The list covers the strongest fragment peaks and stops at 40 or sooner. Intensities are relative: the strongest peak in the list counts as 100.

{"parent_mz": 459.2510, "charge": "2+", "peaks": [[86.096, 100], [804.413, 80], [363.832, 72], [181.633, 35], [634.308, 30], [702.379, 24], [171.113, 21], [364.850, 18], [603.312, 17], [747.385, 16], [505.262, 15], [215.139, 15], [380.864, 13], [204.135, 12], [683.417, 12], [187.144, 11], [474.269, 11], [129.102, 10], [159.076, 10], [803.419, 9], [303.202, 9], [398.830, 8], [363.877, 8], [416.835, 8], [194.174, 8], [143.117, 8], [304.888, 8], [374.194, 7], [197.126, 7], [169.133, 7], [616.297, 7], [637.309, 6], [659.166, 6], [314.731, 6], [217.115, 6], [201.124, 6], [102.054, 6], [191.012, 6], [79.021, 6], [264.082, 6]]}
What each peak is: 86.096 = imm. L/I | 804.413 = y8 | 634.308 = y6 | 171.113 = b2 | 747.385 = y7 | 505.262 = y5 | 204.135 = y2 | 129.102 = y1-18 | 303.202 = y3 | 143.117 = a2 | 374.194 = y7(2+) | 616.297 = y6-18 | 102.054 = imm. E
Putative peptide: LGLESDVGK
Assignment confidence: near certain
Modifications: none
Molecular formula: C39H68N10O15
Mass error: +1.0 ppm
Precursor neutral mass: 916.487 Da
Order not shown by the fragments: S5-D6, G8-K9

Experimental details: Cleavage enzyme: trypsin. What were the spectra measured on? LTQ Orbitrap. Processing: isotope clusters collapsed and converted to charge 1; other peaks left as measured.